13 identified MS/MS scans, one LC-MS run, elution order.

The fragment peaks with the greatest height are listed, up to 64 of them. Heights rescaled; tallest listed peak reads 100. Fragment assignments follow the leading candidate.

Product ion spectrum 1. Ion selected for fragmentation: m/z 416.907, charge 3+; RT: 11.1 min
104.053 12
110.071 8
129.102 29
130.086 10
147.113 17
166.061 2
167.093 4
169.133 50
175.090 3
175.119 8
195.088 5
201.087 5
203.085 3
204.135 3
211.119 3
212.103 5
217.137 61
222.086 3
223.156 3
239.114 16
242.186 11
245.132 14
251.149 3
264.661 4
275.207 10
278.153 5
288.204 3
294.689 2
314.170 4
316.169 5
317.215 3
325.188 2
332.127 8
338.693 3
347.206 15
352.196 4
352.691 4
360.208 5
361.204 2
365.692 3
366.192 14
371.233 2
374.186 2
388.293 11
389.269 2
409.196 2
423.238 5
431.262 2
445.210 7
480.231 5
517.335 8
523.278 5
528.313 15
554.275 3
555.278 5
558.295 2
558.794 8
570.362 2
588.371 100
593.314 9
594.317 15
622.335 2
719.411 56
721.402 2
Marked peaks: {"110.07": "imm H", "129.10": "y1-H2O", "130.09": "y1-NH3", "147.11": "y1", "204.14": "y2", "223.16": "a2", "251.15": "b2", "264.66": "y5++", "317.22": "y3", "352.20": "b6-H2O++", "352.69": "b6-NH3++", "361.20": "b6++", "431.26": "y4", "528.31": "y5", "622.34": "b5", "721.40": "b6"}
Sequence: HLKENVPNIGK
Match probability: 90%
Elemental formula: C55H93N17O16
Order taken from the database: H1-L2, K3-N5
Looks chimeric with: LMAELKK (2+, m/z 416.75): b2 245.13, y2 275.21, b3 316.17, y3 388.29, b4 445.21, y4 517.34, b5 558.30, y5 588.37, y6 719.41

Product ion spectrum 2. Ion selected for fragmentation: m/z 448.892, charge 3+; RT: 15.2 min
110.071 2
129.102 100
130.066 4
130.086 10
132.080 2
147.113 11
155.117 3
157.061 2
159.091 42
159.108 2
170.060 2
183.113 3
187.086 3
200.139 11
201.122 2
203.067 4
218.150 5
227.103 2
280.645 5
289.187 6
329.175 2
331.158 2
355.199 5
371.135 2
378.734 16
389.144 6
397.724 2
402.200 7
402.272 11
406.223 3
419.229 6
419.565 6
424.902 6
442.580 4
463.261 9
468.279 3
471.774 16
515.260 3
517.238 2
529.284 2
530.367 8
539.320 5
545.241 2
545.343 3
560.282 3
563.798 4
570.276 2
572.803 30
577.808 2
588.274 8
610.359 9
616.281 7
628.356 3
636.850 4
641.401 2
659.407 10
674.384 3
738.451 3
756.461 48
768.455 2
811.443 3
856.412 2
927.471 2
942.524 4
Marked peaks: {"110.07": "imm H", "183.11": "b2-H2O", "201.12": "b2", "406.22": "y7++", "515.26": "y9++", "545.34": "y5", "616.28": "y11++", "674.38": "y6", "811.44": "y7"}
Sequence: LSDSMHEGTVLR
Match probability: 90%
Elemental formula: C55H93N17O20S
Order taken from the database: S4-M5, G8-R12
Looks chimeric with: AKSDWPEKLAAK (3+, m/z 448.58): y1 147.11, b2 200.14, y2 218.15, y3 289.19, b4 402.20, y4 402.27, y5 530.37, b5 588.27, y6 659.41, y7 756.46

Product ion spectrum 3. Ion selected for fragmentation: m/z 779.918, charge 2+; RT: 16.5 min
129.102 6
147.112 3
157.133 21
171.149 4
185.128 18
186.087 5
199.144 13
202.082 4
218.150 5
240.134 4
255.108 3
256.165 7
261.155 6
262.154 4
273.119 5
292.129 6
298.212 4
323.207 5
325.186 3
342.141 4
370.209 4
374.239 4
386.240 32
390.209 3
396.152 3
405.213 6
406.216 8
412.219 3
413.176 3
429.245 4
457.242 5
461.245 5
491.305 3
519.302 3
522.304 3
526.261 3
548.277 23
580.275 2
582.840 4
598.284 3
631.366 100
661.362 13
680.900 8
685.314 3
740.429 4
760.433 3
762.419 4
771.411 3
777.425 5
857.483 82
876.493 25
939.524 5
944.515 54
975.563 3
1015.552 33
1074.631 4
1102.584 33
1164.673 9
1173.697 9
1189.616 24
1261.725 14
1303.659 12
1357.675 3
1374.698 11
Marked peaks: {"157.13": "a2", "185.13": "b2", "186.09": "AN internal", "202.08": "NS internal", "255.11": "ANS-H2O internal", "256.17": "b3", "262.15": "y2", "273.12": "ANS internal", "370.21": "b4", "390.21": "y3", "429.25": "y8++", "457.24": "b5", "461.25": "y4", "526.26": "b6-H2O", "548.28": "y5", "598.28": "b7-NH3", "661.36": "y6", "685.31": "b8-NH3", "760.43": "y7", "857.48": "y8", "944.52": "y9", "1015.55": "y10", "1102.58": "y11", "1189.62": "y12", "1303.66": "y13", "1357.68": "y14-NH3", "1374.70": "y14"}
Sequence: AIANSSASPVISAQSR
Match probability: 90%
Elemental formula: C64H111N21O24
Order taken from the database: A1-I2, S15-R16
Looks chimeric with: VVVPPKGAAPSAVPAAK (2+, m/z 779.97): y1 147.11, b2 199.14, y2 218.15, b3 298.21, y4 386.24, y8 740.43, y11 939.52, b12 1074.63, y13 1164.67, b13 1173.70, y14 1261.73

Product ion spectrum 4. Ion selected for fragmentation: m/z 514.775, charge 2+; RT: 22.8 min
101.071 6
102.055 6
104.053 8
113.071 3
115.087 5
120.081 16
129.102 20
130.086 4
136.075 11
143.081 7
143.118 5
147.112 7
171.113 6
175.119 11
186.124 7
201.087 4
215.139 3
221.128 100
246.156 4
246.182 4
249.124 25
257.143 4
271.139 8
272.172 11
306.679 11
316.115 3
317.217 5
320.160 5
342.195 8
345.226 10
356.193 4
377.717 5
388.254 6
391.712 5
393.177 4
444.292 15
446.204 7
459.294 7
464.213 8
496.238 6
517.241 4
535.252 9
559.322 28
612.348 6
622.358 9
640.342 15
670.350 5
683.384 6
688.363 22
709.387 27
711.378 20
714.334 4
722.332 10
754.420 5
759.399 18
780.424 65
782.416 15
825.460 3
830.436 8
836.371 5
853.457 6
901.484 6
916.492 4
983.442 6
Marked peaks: {"115.09": "AA-CO internal", "120.08": "imm F", "129.10": "y1-H2O", "130.09": "y1-NH3", "136.08": "imm Y", "143.08": "AA internal", "143.12": "AV-CO internal", "147.11": "y1", "171.11": "AV internal", "221.13": "a2", "246.18": "y2", "249.12": "b2", "317.22": "y3", "320.16": "b3", "388.25": "y4", "393.18": "ASYA internal", "459.29": "y5", "622.36": "y6", "709.39": "y7", "780.42": "y8"}
Sequence: TFASYAAAVK
Match probability: 99%
Elemental formula: C48H73N11O14
Order taken from the database: T1-F2

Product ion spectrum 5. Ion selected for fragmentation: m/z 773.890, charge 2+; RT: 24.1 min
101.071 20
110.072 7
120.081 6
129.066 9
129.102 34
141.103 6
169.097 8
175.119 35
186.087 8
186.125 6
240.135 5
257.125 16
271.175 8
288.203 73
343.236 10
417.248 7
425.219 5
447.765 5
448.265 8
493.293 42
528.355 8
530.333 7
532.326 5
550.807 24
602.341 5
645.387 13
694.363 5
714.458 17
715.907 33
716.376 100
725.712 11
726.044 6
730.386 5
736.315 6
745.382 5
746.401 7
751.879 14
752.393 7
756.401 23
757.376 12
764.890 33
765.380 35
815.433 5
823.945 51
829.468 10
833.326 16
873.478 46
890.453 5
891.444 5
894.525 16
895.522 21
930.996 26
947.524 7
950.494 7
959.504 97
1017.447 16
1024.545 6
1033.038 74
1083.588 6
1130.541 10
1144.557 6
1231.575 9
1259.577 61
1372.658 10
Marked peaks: {"175.12": "y1", "271.18": "y2-NH3", "288.20": "y2", "417.25": "y3", "493.29": "y8++", "530.33": "y4", "550.81": "y9++", "714.46": "y6", "716.38": "y12++", "764.89": "prec-H2O++", "765.38": "prec-NH3++", "833.33": "b7", "1017.45": "b9", "1083.59": "y9-NH3", "1130.54": "b10", "1231.58": "a11", "1259.58": "b11", "1372.66": "b12"}
Sequence: DTTEDRDAIIEIR
Match probability: 99%
Elemental formula: C63H107N19O26
Order taken from the database: T2-E4, R6-D7, A8-I9

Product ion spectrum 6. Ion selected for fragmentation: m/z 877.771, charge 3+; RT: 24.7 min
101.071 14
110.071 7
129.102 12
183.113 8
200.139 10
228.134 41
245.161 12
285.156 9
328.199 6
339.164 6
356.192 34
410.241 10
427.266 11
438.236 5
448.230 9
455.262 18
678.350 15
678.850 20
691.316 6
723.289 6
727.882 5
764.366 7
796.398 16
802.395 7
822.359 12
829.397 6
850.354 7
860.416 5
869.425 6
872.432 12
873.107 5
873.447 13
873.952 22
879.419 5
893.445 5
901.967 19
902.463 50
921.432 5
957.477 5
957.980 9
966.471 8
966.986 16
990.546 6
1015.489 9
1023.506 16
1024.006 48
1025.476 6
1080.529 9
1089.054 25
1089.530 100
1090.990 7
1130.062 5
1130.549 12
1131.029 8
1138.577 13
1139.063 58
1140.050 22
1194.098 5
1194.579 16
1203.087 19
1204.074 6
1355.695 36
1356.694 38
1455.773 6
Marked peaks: {"101.07": "a2", "110.07": "imm H", "129.10": "y1-H2O", "200.14": "a3", "228.13": "b3", "285.16": "GVQ internal", "328.20": "a4", "339.16": "b4-NH3", "356.19": "b4", "427.27": "a5", "438.24": "b5-NH3", "455.26": "b5", "678.35": "y11++", "678.85": "y11++ 13C", "727.88": "y12++", "764.37": "y6", "796.40": "y13++", "829.40": "b8", "860.42": "y7-NH3", "869.43": "b17-NH3++", "873.45": "y15++", "873.95": "y15++ 13C", "893.45": "y16-NH3++", "901.97": "y16++", "957.48": "y17-H2O++", "957.98": "y17-NH3++", "966.47": "y17++", "990.55": "y8", "1023.51": "y18++", "1080.53": "y19-NH3++", "1130.06": "y20-NH3++", "1138.58": "y20++", "1194.10": "y21-NH3++", "1355.70": "y11", "1356.69": "y11 13C"}
Sequence: AGVQVMNEGPGHVPMHLIRENMSK
Match probability: 99%
Elemental formula: C111H183N35O33S3
Order taken from the database: A1-V3, P10-G11, P14-H16, R19-K24

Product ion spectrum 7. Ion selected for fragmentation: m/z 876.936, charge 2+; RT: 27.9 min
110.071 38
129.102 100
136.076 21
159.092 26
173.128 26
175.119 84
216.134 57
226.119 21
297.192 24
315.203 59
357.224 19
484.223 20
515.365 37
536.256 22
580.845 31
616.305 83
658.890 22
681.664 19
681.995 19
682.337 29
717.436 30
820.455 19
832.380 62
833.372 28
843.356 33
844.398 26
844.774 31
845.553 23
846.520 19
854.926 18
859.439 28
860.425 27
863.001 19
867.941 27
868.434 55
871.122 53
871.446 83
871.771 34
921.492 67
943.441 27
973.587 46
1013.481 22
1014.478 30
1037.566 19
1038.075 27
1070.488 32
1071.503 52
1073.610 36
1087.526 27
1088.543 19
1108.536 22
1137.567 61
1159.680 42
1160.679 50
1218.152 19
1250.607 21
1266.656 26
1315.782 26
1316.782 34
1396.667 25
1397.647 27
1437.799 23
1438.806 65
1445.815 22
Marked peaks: {"136.08": "imm Y", "159.09": "imm W", "173.13": "a2", "175.12": "y1", "357.22": "b3", "616.31": "b6", "832.38": "b8", "921.49": "y8", "1087.53": "b11", "1137.57": "y10", "1250.61": "b12"}
Sequence: SLRGSDTDAALYWAAR
Match probability: 90%
Elemental formula: C76H117N23O25
Order taken from the database: S1-R3, G4-D6, T7-D8, A9-L11, W13-A15

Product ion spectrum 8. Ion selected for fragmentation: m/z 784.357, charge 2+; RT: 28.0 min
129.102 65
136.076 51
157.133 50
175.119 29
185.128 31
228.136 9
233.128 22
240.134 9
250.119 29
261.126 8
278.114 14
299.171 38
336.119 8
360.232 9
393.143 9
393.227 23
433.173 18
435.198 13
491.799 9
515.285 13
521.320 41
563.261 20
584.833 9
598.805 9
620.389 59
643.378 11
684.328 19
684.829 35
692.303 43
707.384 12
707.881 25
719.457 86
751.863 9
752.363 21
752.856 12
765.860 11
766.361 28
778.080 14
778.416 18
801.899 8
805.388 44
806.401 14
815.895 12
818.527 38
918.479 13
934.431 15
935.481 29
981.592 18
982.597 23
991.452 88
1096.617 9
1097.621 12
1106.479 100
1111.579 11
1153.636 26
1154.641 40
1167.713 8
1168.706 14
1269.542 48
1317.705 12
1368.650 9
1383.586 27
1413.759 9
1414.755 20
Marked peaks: {"136.08": "imm Y", "157.13": "a2", "175.12": "y1", "185.13": "b2", "299.17": "b3", "336.12": "YDG internal", "393.14": "NYD internal", "435.20": "y3", "563.26": "y4", "692.30": "y5", "805.39": "y6", "934.43": "y7", "991.45": "y8", "1106.48": "y9", "1269.54": "y10", "1383.59": "y11"}
Sequence: ALNYDGEIEQMER
Match probability: 99%
Elemental formula: C65H102N18O25S
Order taken from the database: A1-L2, M11-E12
Looks chimeric with: KGSLEKYEPYGDYVVVKFAR (3+, m/z 783.42): y3 393.23, b5 515.29, y4 521.32, y5 620.39, b6 643.38, y6 719.46, y7 818.53, b8 935.48, y8 981.59, y9 1096.62, y10 1153.64, y12 1413.76

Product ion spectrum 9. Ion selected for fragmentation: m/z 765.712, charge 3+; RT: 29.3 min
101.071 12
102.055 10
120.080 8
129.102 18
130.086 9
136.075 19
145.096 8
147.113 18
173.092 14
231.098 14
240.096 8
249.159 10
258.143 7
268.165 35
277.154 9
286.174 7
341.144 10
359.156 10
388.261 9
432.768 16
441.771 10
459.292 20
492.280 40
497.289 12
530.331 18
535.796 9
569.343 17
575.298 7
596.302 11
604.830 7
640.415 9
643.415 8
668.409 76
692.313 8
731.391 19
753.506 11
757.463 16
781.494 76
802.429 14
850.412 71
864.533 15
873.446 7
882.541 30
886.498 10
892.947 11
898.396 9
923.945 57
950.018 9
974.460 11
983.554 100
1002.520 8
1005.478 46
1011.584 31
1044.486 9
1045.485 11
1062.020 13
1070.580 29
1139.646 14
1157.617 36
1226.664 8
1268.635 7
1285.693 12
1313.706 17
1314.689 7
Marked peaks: {"102.06": "imm E", "120.08": "imm F", "129.10": "y1-H2O", "130.09": "y1-NH3", "136.08": "imm Y", "145.10": "a2", "147.11": "y1", "173.09": "b2", "268.17": "b3-H2O", "286.17": "b3", "575.30": "y5", "596.30": "b5", "731.39": "y7", "802.43": "y8", "850.41": "y16++", "923.95": "y17++", "1002.52": "y10", "1005.48": "y18++", "1062.02": "y19++"}
Sequence: ATLYFPAREEDEAAGVEEAVK
Match probability: 90%
Elemental formula: C101H155N25O36
Order taken from the database: A1-T2, P6-D11, E12-A13, G15-V16, E17-V20
Looks chimeric with: IRDALVITEQSSPENLAALQK (3+, m/z 766.09): y4 459.29, y5 530.33, b5 569.34, y6 643.42, b6 668.41, b7 781.49, b8 882.54, y8 886.50, y9 983.55, b9 1011.58, y10 1070.58, b10 1139.65, y11 1157.62, b12 1313.71

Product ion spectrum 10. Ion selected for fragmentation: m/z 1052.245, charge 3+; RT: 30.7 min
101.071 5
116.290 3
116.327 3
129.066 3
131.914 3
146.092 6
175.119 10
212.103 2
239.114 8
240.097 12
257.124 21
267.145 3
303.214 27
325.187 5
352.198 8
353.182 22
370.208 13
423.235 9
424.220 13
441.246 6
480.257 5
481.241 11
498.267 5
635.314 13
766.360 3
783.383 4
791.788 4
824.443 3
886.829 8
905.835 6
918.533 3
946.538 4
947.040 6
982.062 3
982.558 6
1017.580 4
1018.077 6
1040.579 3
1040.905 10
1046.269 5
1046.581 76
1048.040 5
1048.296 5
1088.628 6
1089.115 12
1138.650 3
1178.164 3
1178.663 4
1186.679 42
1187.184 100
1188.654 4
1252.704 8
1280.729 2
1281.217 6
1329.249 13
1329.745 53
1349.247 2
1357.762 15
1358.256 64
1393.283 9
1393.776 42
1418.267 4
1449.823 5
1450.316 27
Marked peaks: {"101.07": "a1", "129.07": "AG internal", "175.12": "y1", "212.10": "GPG internal", "239.11": "b2-H2O", "240.10": "b2-NH3", "257.12": "b2", "303.21": "y2", "352.20": "b3-H2O", "353.18": "b3-NH3", "370.21": "b3", "423.24": "b4-H2O", "424.22": "b4-NH3", "441.25": "b4", "480.26": "b5-H2O", "481.24": "b5-NH3", "498.27": "b5", "635.31": "b7-NH3", "766.36": "b8-NH3", "783.38": "b8", "946.54": "y18++", "947.04": "y18++ 13C", "982.06": "y19++", "982.56": "y19++ 13C", "1017.58": "y20++", "1018.08": "y20++ 13C", "1046.58": "prec-NH3+++", "1088.63": "y22++", "1178.16": "y24-NH3++", "1178.66": "y24-NH3++ 13C", "1186.68": "y24++", "1187.18": "y24++ 13C", "1280.73": "y26++", "1329.25": "y27++", "1349.25": "y28-NH3++", "1357.76": "y28++", "1393.28": "y29++", "1418.27": "b30-NH3++", "1449.82": "y30++"}
Sequence: QQLAGPGMPVAAAAGPAPVRENSILLIGGDKR
Match probability: 90%
Elemental formula: C137H232N42O41S
Order taken from the database: G7-M8, P9-V10, G15-D30

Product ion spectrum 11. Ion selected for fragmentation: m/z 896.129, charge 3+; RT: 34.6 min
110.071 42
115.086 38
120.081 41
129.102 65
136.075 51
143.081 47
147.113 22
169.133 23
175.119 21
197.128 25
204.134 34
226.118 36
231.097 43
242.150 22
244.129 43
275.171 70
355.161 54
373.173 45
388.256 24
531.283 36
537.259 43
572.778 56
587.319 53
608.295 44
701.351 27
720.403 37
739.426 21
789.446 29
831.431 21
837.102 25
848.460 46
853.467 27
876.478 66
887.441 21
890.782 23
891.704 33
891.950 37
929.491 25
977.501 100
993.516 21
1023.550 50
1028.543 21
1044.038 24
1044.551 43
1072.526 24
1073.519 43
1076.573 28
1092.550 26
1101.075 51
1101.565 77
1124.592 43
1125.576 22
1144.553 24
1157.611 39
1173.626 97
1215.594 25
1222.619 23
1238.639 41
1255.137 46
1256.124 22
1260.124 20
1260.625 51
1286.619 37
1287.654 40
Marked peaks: {"115.09": "a2", "120.08": "imm F", "129.10": "y1-H2O", "143.08": "b2", "147.11": "y1", "169.13": "PV-CO internal", "197.13": "PV internal", "204.13": "y2", "226.12": "b3-H2O", "231.10": "TE internal", "242.15": "LQ internal", "244.13": "b3", "275.17": "y3", "355.16": "b4-H2O", "373.17": "b4", "388.26": "y4", "587.32": "y11++", "701.35": "b7", "720.40": "y7", "831.43": "y8-NH3", "848.46": "y8", "977.50": "y9", "993.52": "y18++", "1044.04": "y19++", "1076.57": "y10", "1092.55": "y20-NH3++", "1101.08": "y20++", "1157.61": "y21++", "1173.63": "y11", "1287.65": "y12"}
Sequence: AATELNTELQKAENPVEQFNAIAGK
Match probability: 99%
Elemental formula: C116H188N32O41
Order taken from the database: E8-E13, F19-A21

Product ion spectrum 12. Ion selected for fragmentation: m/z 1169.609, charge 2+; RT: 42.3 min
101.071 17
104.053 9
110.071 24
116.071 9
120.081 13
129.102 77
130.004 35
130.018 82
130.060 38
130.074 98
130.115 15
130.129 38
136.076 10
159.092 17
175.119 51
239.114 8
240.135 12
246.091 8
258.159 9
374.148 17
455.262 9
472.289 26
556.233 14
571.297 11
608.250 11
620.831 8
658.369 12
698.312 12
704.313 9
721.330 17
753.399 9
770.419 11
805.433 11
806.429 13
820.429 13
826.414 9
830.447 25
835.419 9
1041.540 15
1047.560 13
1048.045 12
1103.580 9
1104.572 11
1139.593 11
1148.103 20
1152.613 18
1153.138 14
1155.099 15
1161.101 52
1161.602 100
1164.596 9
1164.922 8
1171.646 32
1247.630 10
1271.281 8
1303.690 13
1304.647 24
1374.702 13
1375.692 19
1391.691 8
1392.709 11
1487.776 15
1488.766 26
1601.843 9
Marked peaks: {"101.07": "imm Q", "104.05": "imm M", "120.08": "imm F", "136.08": "imm Y", "159.09": "imm W", "175.12": "y1", "246.09": "b2", "374.15": "b3", "455.26": "y4-NH3", "472.29": "y4", "608.25": "b5", "658.37": "y5", "704.31": "b6-NH3", "721.33": "b6", "805.43": "y6", "1161.10": "prec-NH3++", "1161.60": "prec-NH3++ 13C", "1374.70": "y13-NH3", "1487.78": "y14-NH3"}
Sequence: MNQYALILAGGSGTRFWPLSR
Match probability: 90%
Elemental formula: C106H164N30O28S
Order taken from the database: M1-N2, Y4-A5, I7-R15, P18-S20

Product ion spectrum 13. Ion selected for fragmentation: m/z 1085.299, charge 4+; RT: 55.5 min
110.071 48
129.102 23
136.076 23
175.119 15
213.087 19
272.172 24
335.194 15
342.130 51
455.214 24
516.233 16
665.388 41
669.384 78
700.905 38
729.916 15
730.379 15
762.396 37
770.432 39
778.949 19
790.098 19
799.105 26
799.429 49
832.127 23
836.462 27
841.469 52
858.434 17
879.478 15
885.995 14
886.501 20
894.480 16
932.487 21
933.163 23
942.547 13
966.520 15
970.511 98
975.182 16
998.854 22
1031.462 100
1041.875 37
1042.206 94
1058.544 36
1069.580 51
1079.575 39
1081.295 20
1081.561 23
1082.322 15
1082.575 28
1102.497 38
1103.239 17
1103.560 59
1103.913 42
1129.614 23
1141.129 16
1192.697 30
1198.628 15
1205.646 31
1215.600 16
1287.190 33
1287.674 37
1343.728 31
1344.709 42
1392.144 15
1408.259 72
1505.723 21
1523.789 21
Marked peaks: {"110.07": "imm H", "175.12": "y1", "272.17": "y2", "516.23": "y8++", "665.39": "b12++", "700.91": "b13++", "770.43": "b15-NH3++", "778.95": "b15++", "799.11": "b23+++", "832.13": "b24+++", "836.46": "b16++", "886.00": "b17++", "886.50": "b17++ 13C", "932.49": "b26+++", "942.55": "b18++", "966.52": "b9", "975.18": "b27+++", "998.85": "b28+++", "1031.46": "y8", "1041.88": "b29+++", "1042.21": "b29+++ 13C", "1079.58": "b30+++", "1102.50": "y9", "1103.24": "b31+++", "1129.61": "b22++", "1192.70": "b11", "1215.60": "y10"}
Sequence: GITPRLAQELLHAGVDVITTGDHVWDQAELAPWMESEPR
Match probability: 99%
Elemental formula: C192H297N53O60S
Order taken from the database: G1-E9, G14-V15, T19-D22, W25-D26, P32-E37

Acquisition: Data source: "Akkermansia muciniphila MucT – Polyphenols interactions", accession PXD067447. Sample species: Akkermansia muciniphila ATCC BAA-835. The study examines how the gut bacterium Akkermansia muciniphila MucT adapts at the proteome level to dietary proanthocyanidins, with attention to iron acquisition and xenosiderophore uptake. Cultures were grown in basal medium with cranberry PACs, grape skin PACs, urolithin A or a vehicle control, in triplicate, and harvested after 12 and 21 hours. Sample conditions: strain: MucT (ATCC BAA-835); material: cells; medium: basal medium; treatment: vehicle control; time: 21 h. Peptides were generated by digestion with trypsin. MS instrument: Orbitrap Exploris 480 | fragmentation: HCD.